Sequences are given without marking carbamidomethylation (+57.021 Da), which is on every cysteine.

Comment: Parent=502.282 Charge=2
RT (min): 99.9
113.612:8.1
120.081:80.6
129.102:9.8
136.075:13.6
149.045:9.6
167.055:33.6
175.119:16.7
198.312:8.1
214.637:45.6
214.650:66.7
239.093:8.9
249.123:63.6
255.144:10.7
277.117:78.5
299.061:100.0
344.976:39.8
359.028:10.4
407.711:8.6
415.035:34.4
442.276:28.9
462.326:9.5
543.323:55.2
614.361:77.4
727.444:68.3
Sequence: FEIATGIPR
Estimated probability: 99%
Calculated monoisotopic mass: 1002.5498 Da | Share of listed intensity explained: 54% | Bonds covered: 5 of 8 | Protein: 2,3-bisphosphoglycerate-dependent phosphoglycerate mutase (gpmA, B9L9H5) | Protein positions: 204-212 | Order not shown by the fragments: F1-E2, G6-P8
Assignments: imm. F at 120.081 | b2+ at 277.117 | y6+ at 614.361 | y7+ at 727.444 | a2+ at 249.123 | y5+ at 543.323 | y4+ at 442.276 | y1+ at 175.119 | y2-NH3+ at 255.144

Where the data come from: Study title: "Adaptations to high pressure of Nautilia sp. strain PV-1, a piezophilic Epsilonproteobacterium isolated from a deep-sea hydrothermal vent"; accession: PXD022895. This sample is of Nautilia sp. PV-1 origin. The sample: strain: PV-1; material: cells; genome: NZ_CP026530. Proteins were cut into peptides with trypsin. Instrument | Q Exactive HF.